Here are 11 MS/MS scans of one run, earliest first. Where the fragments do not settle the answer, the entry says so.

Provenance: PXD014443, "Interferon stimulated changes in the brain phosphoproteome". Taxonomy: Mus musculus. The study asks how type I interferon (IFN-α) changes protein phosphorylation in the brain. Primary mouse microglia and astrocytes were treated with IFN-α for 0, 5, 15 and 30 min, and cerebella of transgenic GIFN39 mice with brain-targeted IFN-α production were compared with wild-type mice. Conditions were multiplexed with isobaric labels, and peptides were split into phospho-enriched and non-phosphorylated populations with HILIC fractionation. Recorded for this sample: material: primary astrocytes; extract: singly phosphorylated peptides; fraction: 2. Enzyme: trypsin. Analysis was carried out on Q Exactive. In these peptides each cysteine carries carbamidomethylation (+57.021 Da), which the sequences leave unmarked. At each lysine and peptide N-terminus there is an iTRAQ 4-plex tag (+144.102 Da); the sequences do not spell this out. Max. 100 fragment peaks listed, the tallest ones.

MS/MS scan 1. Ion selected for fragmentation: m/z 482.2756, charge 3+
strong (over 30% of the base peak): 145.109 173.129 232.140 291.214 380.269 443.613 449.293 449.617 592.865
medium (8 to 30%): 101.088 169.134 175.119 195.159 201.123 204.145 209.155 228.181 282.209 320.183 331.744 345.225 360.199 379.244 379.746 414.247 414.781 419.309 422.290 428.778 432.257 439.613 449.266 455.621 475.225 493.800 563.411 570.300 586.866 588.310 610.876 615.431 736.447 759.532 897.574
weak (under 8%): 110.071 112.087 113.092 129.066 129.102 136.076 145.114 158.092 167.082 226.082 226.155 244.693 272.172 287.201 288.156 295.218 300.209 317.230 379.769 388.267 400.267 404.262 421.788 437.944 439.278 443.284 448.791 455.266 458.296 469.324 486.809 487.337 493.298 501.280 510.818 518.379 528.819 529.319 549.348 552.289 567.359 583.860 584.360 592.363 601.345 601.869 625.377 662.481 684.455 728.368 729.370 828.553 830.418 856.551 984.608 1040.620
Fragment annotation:
* 291.214 = y_1+
* 563.411 = y_2+
* 282.209 = y_2++
* 662.481 = y_3+
* 331.744 = y_3++
* 759.532 = y_4+
* 380.269 = y_4++
* 232.140 = b_1+
* 345.225 = b_2+
* 432.257 = b_3+
* 828.553 = y_5-H3PO4+
* 414.781 = y_5-H3PO4++
* 458.296 = y_6-H3PO4++
* 414.247 = b_3-H2O+
* 501.280 = b_4-H2O+
* 588.310 = b_5-H3PO4+
* 528.819 = b_8-H3PO4++
* 204.145 = a_1+
* 317.230 = a_2+
* 404.262 = a_3+
* 449.617 = parent-H3PO4+++
* 288.156 = int. LSS
* 469.324 = int. PVK
* 145.109 = intact tag
* 529.319 = b_8-H3PO4++ 13C
Leading candidate: SLSSS[+79.9663]PVKK
Estimated probability: 98%
Also possible: n/a
Backbone bonds with an ion: 7 of 8 | Species: Mus musculus

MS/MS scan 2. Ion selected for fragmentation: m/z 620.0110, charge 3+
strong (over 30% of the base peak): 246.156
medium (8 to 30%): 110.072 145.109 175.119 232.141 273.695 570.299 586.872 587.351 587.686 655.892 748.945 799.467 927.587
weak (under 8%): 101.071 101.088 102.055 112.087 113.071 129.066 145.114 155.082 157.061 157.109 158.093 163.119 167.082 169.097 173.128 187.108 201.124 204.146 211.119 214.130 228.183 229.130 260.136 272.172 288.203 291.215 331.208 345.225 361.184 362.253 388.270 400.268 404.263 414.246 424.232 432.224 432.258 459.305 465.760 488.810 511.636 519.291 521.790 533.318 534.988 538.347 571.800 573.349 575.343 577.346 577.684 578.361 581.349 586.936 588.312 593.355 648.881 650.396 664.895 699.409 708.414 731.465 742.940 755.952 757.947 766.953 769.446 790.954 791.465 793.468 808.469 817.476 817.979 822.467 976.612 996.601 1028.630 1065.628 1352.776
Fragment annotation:
* 175.119 = y_1+
* 246.156 = y_2+
* 361.184 = y_3+
* 432.224 = y_4+
* 976.612 = y_6+
* 488.810 = y_6++
* 538.347 = y_7++
* 586.872 = y_8++
* 232.141 = b_1+
* 345.225 = b_2+
* 432.258 = b_3+
* 519.291 = b_4+
* 157.109 = y_1-H2O+
* 158.093 = y_1-NH3+
* 229.130 = y_2-NH3+
* 578.361 = y_8-NH3++
* 664.895 = y_10-H3PO4++
* 708.414 = y_11-H3PO4++
* 414.246 = b_3-H2O+
* 588.312 = b_5-H3PO4+
* 757.947 = b_11-H3PO4++
* 793.468 = b_12-H3PO4++
* 204.146 = a_1+
* 404.263 = a_3+
* 587.351 = parent-H3PO4+++
* 173.128 = int. LS-CO
* 201.124 = int. LS
* 731.465 = int. KKAD
* 927.587 = int. PVKKAD
* 112.087 = imm. R-NH3
* 145.109 = intact tag
* 587.686 = parent-H3PO4+++ 13C
Leading candidate: SLSSS[+79.9663]PVKKADAR
Estimated probability: 98%
Also possible: n/a
Backbone bonds with an ion: 11 of 12 | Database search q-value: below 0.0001 | Species: Mus musculus

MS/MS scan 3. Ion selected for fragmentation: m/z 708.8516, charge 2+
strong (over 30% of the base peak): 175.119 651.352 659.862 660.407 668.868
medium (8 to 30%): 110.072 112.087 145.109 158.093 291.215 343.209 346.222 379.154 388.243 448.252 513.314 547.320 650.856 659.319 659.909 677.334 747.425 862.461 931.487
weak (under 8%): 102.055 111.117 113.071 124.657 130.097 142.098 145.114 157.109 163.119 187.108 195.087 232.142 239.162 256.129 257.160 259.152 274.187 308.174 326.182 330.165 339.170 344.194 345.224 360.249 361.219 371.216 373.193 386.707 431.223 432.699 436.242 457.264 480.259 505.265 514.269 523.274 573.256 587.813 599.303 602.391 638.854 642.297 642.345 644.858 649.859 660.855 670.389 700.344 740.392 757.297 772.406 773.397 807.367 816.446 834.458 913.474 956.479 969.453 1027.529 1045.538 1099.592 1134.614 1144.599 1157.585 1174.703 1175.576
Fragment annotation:
* 175.119 = y_1+
* 274.187 = y_2+
* 361.219 = y_3+
* 448.252 = y_4+
* 547.320 = y_5+
* 660.407 = y_6+
* 862.461 = y_8+
* 232.142 = b_1+
* 388.243 = b_2+
* 757.297 = b_5+
* 379.154 = b_5++
* 969.453 = b_7+
* 157.109 = y_1-H2O+
* 158.093 = y_1-NH3+
* 257.160 = y_2-NH3+
* 343.209 = y_3-H2O+
* 344.194 = y_3-NH3+
* 431.223 = y_4-NH3+
* 931.487 = y_9-H3PO4+
* 371.216 = b_2-NH3+
* 457.264 = b_3-H3PO4+
* 659.319 = b_5-H3PO4+
* 330.165 = b_5-H3PO4++
* 772.406 = b_6-H3PO4+
* 386.707 = b_6-H3PO4++
* 436.242 = b_7-H3PO4++
* 1045.538 = b_9-H3PO4+
* 523.274 = b_9-H3PO4++
* 1144.599 = b_10-H3PO4+
* 360.249 = a_2+
* 659.862 = parent-H3PO4++
* 700.344 = parent-NH3++
* 187.108 = int. VS
* 112.087 = imm. R-NH3
* 145.109 = intact tag
Leading candidate: SRS[+79.9663]SDIVSSVR
Estimated probability: 95%
Also possible: n/a
Backbone bonds with an ion: 9 of 10 | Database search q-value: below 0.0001 | Species: Mus musculus

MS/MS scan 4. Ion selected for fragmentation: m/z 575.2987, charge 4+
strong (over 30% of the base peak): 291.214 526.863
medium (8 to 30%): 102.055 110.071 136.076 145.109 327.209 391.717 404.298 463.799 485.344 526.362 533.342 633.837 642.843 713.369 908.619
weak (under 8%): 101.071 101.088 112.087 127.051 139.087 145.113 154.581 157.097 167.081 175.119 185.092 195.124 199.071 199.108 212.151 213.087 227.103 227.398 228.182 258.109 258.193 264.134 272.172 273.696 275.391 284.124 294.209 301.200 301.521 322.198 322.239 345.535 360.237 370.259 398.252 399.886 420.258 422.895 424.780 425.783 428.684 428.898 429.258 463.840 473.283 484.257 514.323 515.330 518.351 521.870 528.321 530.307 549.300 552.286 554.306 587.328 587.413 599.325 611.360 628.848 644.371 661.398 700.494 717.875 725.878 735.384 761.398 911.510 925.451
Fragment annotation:
* 291.214 = y_1+
* 404.298 = y_2+
* 533.342 = y_3+
* 661.398 = y_4+
* 552.286 = y_12+++
* 258.193 = b_1+
* 473.283 = b_4+
* 530.307 = b_5+
* 587.328 = b_6+
* 515.330 = y_3-H2O+
* 644.371 = y_4-NH3+
* 322.198 = y_4-H2O++
* 398.252 = b_3-H2O+
* 713.369 = b_8-H3PO4+
* 925.451 = b_10-H3PO4+
* 599.325 = b_11-H3PO4++
* 642.843 = b_12-H3PO4++
* 101.071 = imm. Q
* 102.055 = imm. E
* 145.109 = intact tag
Leading candidate: LGTGGGGS[+79.9663]PDKSPSAQELK
Estimated probability: 98%
Also possible: n/a
Backbone bonds with an ion: 9 of 18 | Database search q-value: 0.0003 | Species: Mus musculus

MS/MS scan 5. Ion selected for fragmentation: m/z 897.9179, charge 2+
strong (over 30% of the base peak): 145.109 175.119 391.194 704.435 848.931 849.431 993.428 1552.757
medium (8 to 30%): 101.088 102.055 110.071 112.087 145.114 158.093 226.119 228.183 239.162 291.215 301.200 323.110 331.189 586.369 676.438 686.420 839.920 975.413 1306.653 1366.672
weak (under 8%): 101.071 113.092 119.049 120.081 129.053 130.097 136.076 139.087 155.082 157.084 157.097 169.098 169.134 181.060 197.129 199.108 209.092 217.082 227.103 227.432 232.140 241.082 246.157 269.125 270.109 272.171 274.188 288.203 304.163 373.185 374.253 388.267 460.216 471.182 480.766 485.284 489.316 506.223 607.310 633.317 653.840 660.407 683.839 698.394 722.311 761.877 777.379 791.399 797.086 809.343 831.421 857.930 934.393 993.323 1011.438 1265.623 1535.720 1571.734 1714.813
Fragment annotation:
* 175.119 = y_1+
* 304.163 = y_2+
* 391.194 = y_3+
* 506.223 = y_4+
* 331.189 = b_1+
* 704.435 = b_3+
* 158.093 = y_1-NH3+
* 373.185 = y_3-H2O+
* 722.311 = y_6-H3PO4+
* 809.343 = y_7-H3PO4+
* 993.428 = y_9-H3PO4+
* 1265.623 = y_10-H3PO4+
* 633.317 = y_10-H3PO4++
* 1366.672 = y_11-H3PO4+
* 683.839 = y_11-H3PO4++
* 686.420 = b_3-H2O+
* 653.840 = b_9-H3PO4++
* 761.877 = b_11-H3PO4++
* 676.438 = a_3+
* 848.931 = parent-H3PO4++
* 217.082 = int. SE
* 374.253 = int. TK
* 102.055 = imm. E
* 112.087 = imm. R-NH3
* 120.081 = imm. F
* 145.109 = intact tag
* 113.092 = imm. R-NH3 13C
* 849.431 = parent-H3PO4++ 13C
Leading candidate: WTKPSSFS[+79.9663]DSER
Estimated probability: 75%
Also possible: WTKPSS[+79.9663]FSDSER (prob. 25%)
The fragments leave the site open.
Species: Mus musculus

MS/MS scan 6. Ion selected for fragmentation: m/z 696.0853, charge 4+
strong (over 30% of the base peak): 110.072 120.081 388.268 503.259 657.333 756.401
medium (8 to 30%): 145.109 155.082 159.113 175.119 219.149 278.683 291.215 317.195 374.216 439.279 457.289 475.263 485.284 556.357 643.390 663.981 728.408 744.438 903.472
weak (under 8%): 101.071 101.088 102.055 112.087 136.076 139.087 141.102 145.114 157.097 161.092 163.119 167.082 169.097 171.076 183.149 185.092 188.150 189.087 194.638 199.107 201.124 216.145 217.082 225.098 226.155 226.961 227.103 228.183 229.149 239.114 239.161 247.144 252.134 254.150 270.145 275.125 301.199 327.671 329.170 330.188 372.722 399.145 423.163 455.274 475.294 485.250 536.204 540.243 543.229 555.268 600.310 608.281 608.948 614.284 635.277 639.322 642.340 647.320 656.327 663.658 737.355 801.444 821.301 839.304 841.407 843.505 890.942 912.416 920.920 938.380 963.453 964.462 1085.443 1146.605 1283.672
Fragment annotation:
* 291.215 = y_1+
* 388.268 = y_2+
* 194.638 = y_2++
* 555.268 = y_3+
* 327.671 = y_4++
* 216.145 = b_1+
* 317.195 = b_2+
* 374.216 = b_3+
* 503.259 = b_4+
* 600.310 = b_5+
* 657.333 = b_6+
* 756.401 = b_7+
* 903.472 = b_8+
* 920.920 = b_16++
* 614.284 = b_16+++
* 457.289 = y_3-H3PO4+
* 229.149 = y_3-H3PO4++
* 556.357 = y_4-H3PO4+
* 278.683 = y_4-H3PO4++
* 643.390 = y_5-H3PO4+
* 744.438 = y_6-H3PO4+
* 372.722 = y_6-H3PO4++
* 843.505 = y_7-H3PO4+
* 1146.605 = y_10-H3PO4+
* 1283.672 = y_11-H3PO4+
* 642.340 = y_11-H3PO4++
* 841.407 = y_14-H3PO4++
* 890.942 = y_15-H3PO4++
* 485.250 = b_4-H2O+
* 639.322 = b_6-H2O+
* 188.150 = a_1+
* 475.263 = a_4+
* 728.408 = a_7+
* 155.082 = int. PG
* 157.097 = int. GV
* 161.092 = int. TS-CO
* 171.076 = int. TS-H2O
* 189.087 = int. TS
* 199.107 = int. EP-CO
* 201.124 = int. VT
* 217.082 = int. SE
* 219.149 = int. VF-CO
* 225.098 = int. HS
* 227.103 = int. EP
* 239.114 = int. TH
* 247.144 = int. VF
* 254.150 = int. PGV
* 275.125 = int. HH
* 399.145 = int. CTH
* 536.204 = int. CTHH
* 102.055 = imm. E
* 110.072 = imm. H
* 120.081 = imm. F
* 145.109 = intact tag
Leading candidate: ATGEPGVFVCTHHSSEVTSVS[+79.9663]PK
Estimated probability: 99%
Also possible: n/a
Backbone bonds with an ion: 13 of 22 | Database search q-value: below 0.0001 | Species: Mus musculus

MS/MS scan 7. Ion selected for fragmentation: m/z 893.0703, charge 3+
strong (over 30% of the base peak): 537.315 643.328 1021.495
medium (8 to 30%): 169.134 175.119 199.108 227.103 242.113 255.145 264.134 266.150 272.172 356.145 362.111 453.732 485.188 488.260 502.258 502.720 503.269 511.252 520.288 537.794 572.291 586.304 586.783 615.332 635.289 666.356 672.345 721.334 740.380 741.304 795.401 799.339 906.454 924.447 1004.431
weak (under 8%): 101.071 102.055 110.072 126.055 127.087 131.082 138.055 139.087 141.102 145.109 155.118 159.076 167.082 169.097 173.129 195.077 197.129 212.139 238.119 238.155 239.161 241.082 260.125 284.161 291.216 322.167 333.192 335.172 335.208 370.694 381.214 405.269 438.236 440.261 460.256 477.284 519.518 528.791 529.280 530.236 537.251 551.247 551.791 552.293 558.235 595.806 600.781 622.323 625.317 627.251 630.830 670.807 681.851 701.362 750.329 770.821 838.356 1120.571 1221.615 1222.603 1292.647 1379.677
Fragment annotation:
* 175.119 = y_1+
* 272.172 = y_2+
* 440.261 = y_4+
* 537.315 = y_5+
* 666.356 = y_6+
* 795.401 = y_7+
* 924.447 = y_8+
* 1021.495 = y_9+
* 511.252 = y_9++
* 1120.571 = y_10+
* 1221.615 = y_11+
* 1292.647 = y_12+
* 1379.677 = y_13+
* 503.269 = b_3+
* 741.304 = b_5+
* 838.356 = b_6+
* 255.145 = y_2-NH3+
* 520.288 = y_5-NH3+
* 572.291 = b_4-H3PO4+
* 643.328 = b_5-H3PO4+
* 322.167 = b_5-H3PO4++
* 740.380 = b_6-H3PO4+
* 370.694 = b_6-H3PO4++
* 1004.431 = b_8-H3PO4+
* 502.720 = b_8-H3PO4++
* 551.247 = b_9-H3PO4++
* 600.781 = b_10-H3PO4++
* 770.821 = b_13-NH3++
* 131.082 = int. SA-CO
* 141.102 = int. AP-CO
* 159.076 = int. SA
* 169.097 = int. AP
* 169.134 = int. PV-CO
* 197.129 = int. PV
* 199.108 = int. PE-CO
* 227.103 = int. PE
* 242.113 = int. SAT-H2O
* 260.125 = int. SAT
* 266.150 = int. APP
* 284.161 = int. PVS
* 356.145 = int. PEE
* 362.111 = int. PPS[+79.9663]
* 485.188 = int. PEEE
* 558.235 = int. PPS[+79.9663]PV
* 102.055 = imm. E
* 145.109 = intact tag
Leading candidate: RSDS[+79.9663]APPS[+79.9663]PVSATVPEEEPPAPR
Estimated probability: 95%
Also possible: n/a
Backbone bonds with an ion: 15 of 22 | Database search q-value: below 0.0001 | Species: Mus musculus

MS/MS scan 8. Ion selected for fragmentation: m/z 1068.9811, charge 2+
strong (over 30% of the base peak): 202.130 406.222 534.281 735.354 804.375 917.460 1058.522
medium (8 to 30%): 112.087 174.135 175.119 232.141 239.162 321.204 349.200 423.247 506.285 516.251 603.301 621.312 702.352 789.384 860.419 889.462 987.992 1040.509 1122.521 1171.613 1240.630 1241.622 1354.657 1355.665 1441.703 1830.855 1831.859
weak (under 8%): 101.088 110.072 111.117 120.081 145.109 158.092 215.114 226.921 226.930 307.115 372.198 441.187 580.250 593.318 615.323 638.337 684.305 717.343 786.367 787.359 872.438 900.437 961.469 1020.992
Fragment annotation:
* 175.119 = y_1+
* 232.141 = y_2+
* 580.250 = y_6+
* 1122.521 = y_12+
* 202.130 = b_1+
* 349.200 = b_2+
* 406.222 = b_3+
* 534.281 = b_4+
* 621.312 = b_5+
* 735.354 = b_6+
* 158.092 = y_1-NH3+
* 215.114 = y_2-NH3+
* 372.198 = y_4-CH4SO+
* 516.251 = y_6-CH4SO+
* 615.323 = y_7-CH4SO+
* 702.352 = y_8-CH4SO+
* 789.384 = y_9-CH4SO+
* 860.419 = y_10-CH4SO+
* 961.469 = y_11-CH4SO+
* 1058.522 = y_12-CH4SO+
* 1171.613 = y_13-CH4SO+
* 603.301 = b_5-H2O+
* 717.343 = b_6-H2O+
* 804.375 = b_7-H3PO4+
* 917.460 = b_8-H3PO4+
* 174.135 = a_1+
* 321.204 = a_2+
* 506.285 = a_4+
* 593.318 = a_5+
* 112.087 = imm. R-NH3
* 120.081 = imm. F
* 145.109 = intact tag
Leading candidate: GFGQSNS[+79.9663]LPTASSVGSGM[+15.9949]GR
Estimated probability: 98%
Also possible: n/a
Backbone bonds with an ion: 10 of 19 | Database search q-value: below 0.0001

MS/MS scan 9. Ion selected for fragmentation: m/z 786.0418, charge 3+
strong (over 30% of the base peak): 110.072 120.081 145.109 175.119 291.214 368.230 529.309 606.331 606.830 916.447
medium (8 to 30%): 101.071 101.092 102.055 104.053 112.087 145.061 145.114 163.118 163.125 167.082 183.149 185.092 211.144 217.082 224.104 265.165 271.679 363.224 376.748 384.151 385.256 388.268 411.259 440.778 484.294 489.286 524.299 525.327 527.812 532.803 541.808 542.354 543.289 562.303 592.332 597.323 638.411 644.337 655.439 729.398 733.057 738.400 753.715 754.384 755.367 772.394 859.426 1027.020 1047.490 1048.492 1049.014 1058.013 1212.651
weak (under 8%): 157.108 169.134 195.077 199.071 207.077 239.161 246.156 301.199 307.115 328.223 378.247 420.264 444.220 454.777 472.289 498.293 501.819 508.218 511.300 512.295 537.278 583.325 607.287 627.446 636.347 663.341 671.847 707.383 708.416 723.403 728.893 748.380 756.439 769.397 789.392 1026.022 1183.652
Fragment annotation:
* 175.119 = y_1+
* 385.256 = y_3+
* 472.289 = y_4+
* 529.309 = y_5+
* 644.337 = y_6+
* 772.394 = y_7+
* 859.426 = y_8+
* 916.447 = y_9+
* 1047.490 = y_10+
* 542.354 = b_3+
* 271.679 = b_3++
* 655.439 = b_4+
* 328.223 = b_4++
* 376.748 = b_5++
* 157.108 = y_1-H2O+
* 368.230 = y_3-NH3+
* 511.300 = y_5-H2O+
* 754.384 = y_7-H2O+
* 755.367 = y_7-NH3+
* 525.327 = b_3-NH3+
* 638.411 = b_4-NH3+
* 411.259 = b_6-H3PO4++
* 454.777 = b_7-H3PO4++
* 498.293 = b_8-H3PO4++
* 541.808 = b_9-H3PO4++
* 606.331 = b_10-H3PO4++
* 671.847 = b_11-H3PO4++
* 627.446 = a_4+
* 101.071 = imm. Q
* 102.055 = imm. E
* 104.053 = imm. M
* 112.087 = imm. R-NH3
* 145.109 = intact tag
* 606.830 = b_10-H3PO4++ 13C
* 1048.492 = y_10+ 13C
Leading candidate: LQRLPS[+79.9663]SSSEMGSQDGSPLR
Estimated probability: 60%
Also possible: LQRLPSS[+79.9663]SSEMGSQDGSPLR (prob. 30%)
The fragments leave the site open.
Species: Mus musculus

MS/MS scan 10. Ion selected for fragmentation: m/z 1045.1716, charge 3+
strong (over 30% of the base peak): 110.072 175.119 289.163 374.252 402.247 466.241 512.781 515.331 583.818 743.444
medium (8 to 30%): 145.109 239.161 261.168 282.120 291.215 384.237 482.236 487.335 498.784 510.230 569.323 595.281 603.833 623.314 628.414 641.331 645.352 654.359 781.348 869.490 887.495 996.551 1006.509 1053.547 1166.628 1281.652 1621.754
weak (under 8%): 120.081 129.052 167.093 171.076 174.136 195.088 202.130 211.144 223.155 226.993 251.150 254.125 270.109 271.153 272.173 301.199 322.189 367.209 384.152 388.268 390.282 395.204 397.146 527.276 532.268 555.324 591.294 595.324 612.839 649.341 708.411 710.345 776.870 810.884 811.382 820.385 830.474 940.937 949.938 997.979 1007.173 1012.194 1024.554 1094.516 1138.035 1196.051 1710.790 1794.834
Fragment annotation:
* 175.119 = y_1+
* 322.189 = y_2+
* 466.241 = y_4+
* 595.281 = y_5+
* 781.348 = y_7+
* 1053.547 = y_8+
* 527.276 = y_8++
* 1166.628 = y_9+
* 583.818 = y_9++
* 1281.652 = y_10+
* 641.331 = y_10++
* 202.130 = b_1+
* 289.163 = b_2+
* 402.247 = b_3+
* 515.331 = b_4+
* 628.414 = b_5+
* 743.444 = b_6+
* 830.474 = b_7+
* 887.495 = b_8+
* 1024.554 = b_9+
* 512.781 = b_9++
* 569.323 = b_10++
* 612.839 = b_11++
* 776.870 = y_13-H3PO4++
* 820.385 = y_14-H3PO4++
* 1710.790 = y_15-H3PO4+
* 949.938 = y_17-H3PO4++
* 271.153 = b_2-H2O+
* 384.237 = b_3-H2O+
* 869.490 = b_8-H2O+
* 603.833 = b_11-H2O++
* 654.359 = b_12-H2O++
* 174.136 = a_1+
* 261.168 = a_2+
* 374.252 = a_3+
* 487.335 = a_4+
* 167.093 = int. GH-CO
* 195.088 = int. GH
* 223.155 = int. HL-CO
* 251.150 = int. HL
* 282.120 = int. SGH
* 395.204 = int. SGHL
* 397.146 = int. DSGH
* 110.072 = imm. H
* 120.081 = imm. F
* 145.109 = intact tag
Leading candidate: GSIILDSGHLSTASSS[+79.9663]DDLKGEEGSFR
Estimated probability: 45%
Also possible: GSIILDSGHLSTASS[+79.9663]SDDLKGEEGSFR (prob. 45%); GSIILDSGHLSTAS[+79.9663]SSDDLKGEEGSFR (prob. 5%)
The fragments leave the site open.
Species: Mus musculus

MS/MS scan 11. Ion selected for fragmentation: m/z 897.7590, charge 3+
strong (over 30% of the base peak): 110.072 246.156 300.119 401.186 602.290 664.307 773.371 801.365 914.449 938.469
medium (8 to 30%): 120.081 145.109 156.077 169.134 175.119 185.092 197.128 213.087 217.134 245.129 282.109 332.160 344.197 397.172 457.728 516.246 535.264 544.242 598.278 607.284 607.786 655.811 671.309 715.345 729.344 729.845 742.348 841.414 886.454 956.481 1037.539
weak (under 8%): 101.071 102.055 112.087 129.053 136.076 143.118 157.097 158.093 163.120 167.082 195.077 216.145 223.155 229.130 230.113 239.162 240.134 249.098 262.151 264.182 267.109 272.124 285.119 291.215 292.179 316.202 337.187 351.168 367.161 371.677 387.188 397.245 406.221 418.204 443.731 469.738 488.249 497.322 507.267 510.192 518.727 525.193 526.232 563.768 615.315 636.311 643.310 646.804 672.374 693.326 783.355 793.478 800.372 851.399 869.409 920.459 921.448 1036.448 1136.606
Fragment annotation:
* 175.119 = y_1+
* 246.156 = y_2+
* 418.204 = y_4+
* 602.290 = y_6+
* 1036.448 = y_10+
* 518.727 = y_10++
* 292.179 = b_1+
* 406.221 = b_2+
* 535.264 = b_3+
* 664.307 = b_4+
* 801.365 = b_5+
* 401.186 = b_5++
* 914.449 = b_6+
* 457.728 = b_6++
* 563.768 = b_8++
* 607.284 = b_9++
* 655.811 = b_10++
* 729.344 = b_11++
* 158.093 = y_1-NH3+
* 229.130 = y_2-NH3+
* 671.309 = y_7-H3PO4+
* 742.348 = y_8-H3PO4+
* 371.677 = y_8-H3PO4++
* 841.414 = y_9-H3PO4+
* 938.469 = y_10-H3PO4+
* 469.738 = y_10-H3PO4++
* 1037.539 = y_11-H3PO4+
* 1136.606 = y_12-H3PO4+
* 783.355 = b_5-H2O+
* 598.278 = b_9-H2O++
* 646.804 = b_10-H2O++
* 264.182 = a_1+
* 507.267 = a_3+
* 636.311 = a_4+
* 773.371 = a_5+
* 886.454 = a_6+
* 157.097 = int. SP-CO
* 167.082 = int. SP-H2O
* 169.134 = int. VP-CO
* 185.092 = int. SP
* 197.128 = int. VP
* 213.087 = int. PD
* 217.134 = int. PF-CO
* 245.129 = int. PF
* 249.098 = int. EH-H2O
* 267.109 = int. EH
* 282.109 = int. PDS-H2O
* 300.119 = int. PDS
* 332.160 = int. SPF
* 344.197 = int. PFV
* 397.172 = int. PDSP
* 510.192 = int. NEEH
* 544.242 = int. PDSPF
* 643.310 = int. PDSPFV
* 102.055 = imm. E
* 110.072 = imm. H
* 112.087 = imm. R-NH3
* 120.081 = imm. F
* 145.109 = intact tag
* 729.845 = b_11++ 13C
Leading candidate: FNEEHIPDSPFVVPVAS[+79.9663]PSGDAR
Estimated probability: 99%
Also possible: n/a
Backbone bonds with an ion: 15 of 22 | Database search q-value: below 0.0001 | Species: Mus musculus